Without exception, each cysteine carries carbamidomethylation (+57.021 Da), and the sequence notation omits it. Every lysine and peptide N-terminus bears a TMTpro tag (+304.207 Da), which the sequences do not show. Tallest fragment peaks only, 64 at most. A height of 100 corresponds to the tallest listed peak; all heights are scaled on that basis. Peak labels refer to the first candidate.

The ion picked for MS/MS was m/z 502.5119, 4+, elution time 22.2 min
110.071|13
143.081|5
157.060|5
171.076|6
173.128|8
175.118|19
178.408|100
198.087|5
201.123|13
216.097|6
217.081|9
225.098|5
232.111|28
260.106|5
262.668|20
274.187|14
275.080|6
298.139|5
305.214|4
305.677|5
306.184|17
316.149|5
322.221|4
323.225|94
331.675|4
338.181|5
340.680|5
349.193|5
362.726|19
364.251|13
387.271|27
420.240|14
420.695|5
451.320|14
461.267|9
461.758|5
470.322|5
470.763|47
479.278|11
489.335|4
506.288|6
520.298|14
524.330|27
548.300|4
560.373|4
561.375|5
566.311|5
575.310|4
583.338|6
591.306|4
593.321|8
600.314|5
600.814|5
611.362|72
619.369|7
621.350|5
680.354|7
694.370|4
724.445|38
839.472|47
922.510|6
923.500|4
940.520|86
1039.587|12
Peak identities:
mz,ion
110.071,H immonium
173.128,int VT-CO
175.118,y1
201.123,int VT
217.081,int TD
225.098,int SH
232.111,int CV-CO
260.106,int CV
262.668,y4(2+)
274.187,y2
275.080,int NC
298.139,int VTD-H2O
305.214,whole tag
306.184,y5(2+)
316.149,int VTD
338.181,int ISH
362.726,y6(2+)
387.271,y3
420.240,y7(2+)
461.758,y8-H2O(2+)
470.763,y8(2+)
524.330,y4
591.306,y10-H2O(2+)
600.314,y10(2+)
600.814,y10(2+) M+1
611.362,y5
694.370,b5
724.445,y6
839.472,y7
922.510,y8-H2O
923.500,y8-NH3
940.520,y8
1039.587,y9
Leading candidate: GASSSNCVTDISHLVR, confident, 99%
Modified residues: only the fixed ones; Molecular formula: C76[13C]7H140N24[15N]2O29S; Matched intensity: 61%; Protein match: Nuclear autoantigenic sperm protein (NASP, P49321); Position in protein: 702-717; Protein's organism: Homo sapiens; Precursor neutral mass: 2006.018 Da; Peptide ends: one end was not made by the enzyme; Stretches of unproven order: G1-S5

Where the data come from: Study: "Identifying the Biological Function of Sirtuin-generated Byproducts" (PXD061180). Origin (species): Homo sapiens. Conditions of this sample: strain: HCT116; material: cell lysate; extract: soluble fraction after 48-58 °C heat gradient; multiplexed treatments: water control, O-acetyl-ADP-ribose, ADP-ribose, nicotinamide, NAD, AMP (1 mM each). The peptides come from proteins digested with trypsin. Recorded with HCD fragmentation (instrument: Orbitrap Fusion Lumos).